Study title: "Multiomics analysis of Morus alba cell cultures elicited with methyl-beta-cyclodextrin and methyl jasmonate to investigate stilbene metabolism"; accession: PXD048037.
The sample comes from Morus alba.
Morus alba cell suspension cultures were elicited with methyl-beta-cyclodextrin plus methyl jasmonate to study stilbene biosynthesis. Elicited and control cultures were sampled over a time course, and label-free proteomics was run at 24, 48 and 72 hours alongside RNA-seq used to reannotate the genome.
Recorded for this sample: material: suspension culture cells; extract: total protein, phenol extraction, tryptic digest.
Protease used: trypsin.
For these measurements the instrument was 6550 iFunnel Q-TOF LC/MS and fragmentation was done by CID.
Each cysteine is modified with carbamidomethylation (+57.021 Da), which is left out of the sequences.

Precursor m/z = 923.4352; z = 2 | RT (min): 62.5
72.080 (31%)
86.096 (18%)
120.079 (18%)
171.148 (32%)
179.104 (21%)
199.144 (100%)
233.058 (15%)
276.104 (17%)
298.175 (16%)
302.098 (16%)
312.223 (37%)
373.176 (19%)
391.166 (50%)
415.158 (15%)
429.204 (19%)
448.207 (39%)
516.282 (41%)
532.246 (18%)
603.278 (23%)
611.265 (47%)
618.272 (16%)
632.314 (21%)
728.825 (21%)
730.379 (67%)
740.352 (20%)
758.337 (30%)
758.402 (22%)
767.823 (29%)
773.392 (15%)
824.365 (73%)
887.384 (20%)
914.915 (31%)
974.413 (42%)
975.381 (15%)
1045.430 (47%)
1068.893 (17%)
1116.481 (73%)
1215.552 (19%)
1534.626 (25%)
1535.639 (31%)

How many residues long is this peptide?
It has 17 residues.

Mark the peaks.
199.144: b2+; 824.365: y15++; 1116.481: y10+; 730.379: b7+; 611.265: y5+; 1045.430: y9+; 974.413: y8+; 516.282: b5+; 448.207: y4+; 312.223: b3+; 171.148: a2+; 72.080: imm V; 1535.639: y14+ isotope; 914.915: precursor-NH3++; 758.337: y6+; 767.823: y14++; 1534.626: y14+; 887.384: y7+; 373.176: y3-H2O+; 1215.552: y11+; 120.079: imm F; 86.096: imm L/I; 302.098: GED internal

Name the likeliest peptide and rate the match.
VVIGM(ox)DVAASEFYGEDK 99%

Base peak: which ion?
Ion b2+ is the peak at m/z 199.144: the first 2 residues (VV), charge 1+.

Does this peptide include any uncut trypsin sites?
Count: 0.

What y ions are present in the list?
y4, y5, y6, y7, y8, y9, y10, y11, y14 and y15.

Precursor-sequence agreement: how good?
Using the theoretical m/z of 923.4324, one obtains an error of +3.0 ppm.